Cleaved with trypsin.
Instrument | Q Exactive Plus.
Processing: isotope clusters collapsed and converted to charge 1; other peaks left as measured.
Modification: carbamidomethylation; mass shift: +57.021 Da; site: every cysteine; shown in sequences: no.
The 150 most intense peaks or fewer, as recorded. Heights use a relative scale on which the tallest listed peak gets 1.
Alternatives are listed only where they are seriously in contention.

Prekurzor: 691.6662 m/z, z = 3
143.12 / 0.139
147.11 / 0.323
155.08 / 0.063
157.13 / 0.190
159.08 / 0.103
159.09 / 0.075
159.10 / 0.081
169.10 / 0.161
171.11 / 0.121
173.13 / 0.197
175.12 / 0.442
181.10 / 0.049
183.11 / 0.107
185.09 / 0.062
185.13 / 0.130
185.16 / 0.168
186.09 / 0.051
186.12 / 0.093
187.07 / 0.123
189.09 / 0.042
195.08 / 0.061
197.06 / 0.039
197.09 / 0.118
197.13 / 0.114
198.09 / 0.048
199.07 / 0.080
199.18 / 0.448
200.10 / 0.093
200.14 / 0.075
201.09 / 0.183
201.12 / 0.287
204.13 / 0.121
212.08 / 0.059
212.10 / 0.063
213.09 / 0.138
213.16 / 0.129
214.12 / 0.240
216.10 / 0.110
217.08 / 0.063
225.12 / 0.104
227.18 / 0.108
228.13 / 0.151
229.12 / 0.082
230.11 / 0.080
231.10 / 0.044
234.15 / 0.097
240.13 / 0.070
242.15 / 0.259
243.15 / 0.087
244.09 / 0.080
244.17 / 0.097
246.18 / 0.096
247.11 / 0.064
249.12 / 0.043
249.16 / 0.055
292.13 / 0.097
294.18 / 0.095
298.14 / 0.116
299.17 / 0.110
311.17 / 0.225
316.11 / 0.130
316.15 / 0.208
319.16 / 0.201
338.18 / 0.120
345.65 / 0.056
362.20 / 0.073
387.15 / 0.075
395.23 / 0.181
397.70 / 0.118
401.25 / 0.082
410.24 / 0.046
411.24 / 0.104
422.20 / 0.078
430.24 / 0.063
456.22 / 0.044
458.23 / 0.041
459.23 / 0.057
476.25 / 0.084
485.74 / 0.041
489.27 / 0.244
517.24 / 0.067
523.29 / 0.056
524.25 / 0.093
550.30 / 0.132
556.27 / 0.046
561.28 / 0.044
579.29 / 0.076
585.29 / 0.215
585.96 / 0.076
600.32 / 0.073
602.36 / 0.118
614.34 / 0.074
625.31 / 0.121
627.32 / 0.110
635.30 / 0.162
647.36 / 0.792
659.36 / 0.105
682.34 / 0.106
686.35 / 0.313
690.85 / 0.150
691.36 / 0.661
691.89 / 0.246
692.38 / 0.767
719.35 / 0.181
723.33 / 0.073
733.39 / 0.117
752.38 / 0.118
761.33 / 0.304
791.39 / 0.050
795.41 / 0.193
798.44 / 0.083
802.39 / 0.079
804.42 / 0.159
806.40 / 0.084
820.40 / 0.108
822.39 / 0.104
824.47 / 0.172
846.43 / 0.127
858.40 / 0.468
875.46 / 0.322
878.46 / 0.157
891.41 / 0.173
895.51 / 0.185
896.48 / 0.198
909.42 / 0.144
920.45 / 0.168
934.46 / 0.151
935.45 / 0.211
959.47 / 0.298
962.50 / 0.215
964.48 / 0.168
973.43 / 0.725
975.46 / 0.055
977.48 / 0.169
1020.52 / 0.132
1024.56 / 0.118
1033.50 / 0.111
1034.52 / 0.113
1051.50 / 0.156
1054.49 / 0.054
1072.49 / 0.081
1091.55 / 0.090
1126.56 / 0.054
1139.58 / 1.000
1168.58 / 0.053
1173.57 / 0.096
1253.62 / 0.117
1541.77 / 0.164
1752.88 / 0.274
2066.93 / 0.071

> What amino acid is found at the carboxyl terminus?
Lysine (K).

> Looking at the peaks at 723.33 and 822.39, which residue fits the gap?
gap=99.06; residue=valine (V); residue mass=99.07

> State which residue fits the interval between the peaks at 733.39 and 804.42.
The peaks are 71.03 apart, matching alanine (A) with residue mass 71.04.

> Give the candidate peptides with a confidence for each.
SAGNHAQGVSLSCAMLGIDGK, probability 0.99

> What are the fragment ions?
147.11	y1
159.08	b2
186.12	y2-18
198.09	b3-18
204.13	y2
216.10	b3
319.16	y3
489.27	y5
517.24	y10-18(2+)
602.36	y6
635.30	b13(2+)
723.33	b8
733.39	y7
804.42	y8
822.39	b9
891.41	b10-18
909.42	b10
920.45	y18-18(2+)
935.45	b19(2+)
964.48	y9
1033.50	y10-18
1051.50	y10
1091.55	b12-18

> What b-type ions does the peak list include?
b2, b3, b8, b9, b10, b13 and b19.

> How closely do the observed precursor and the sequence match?
Against the calculated m/z of 691.6666, the error is -0.5 ppm.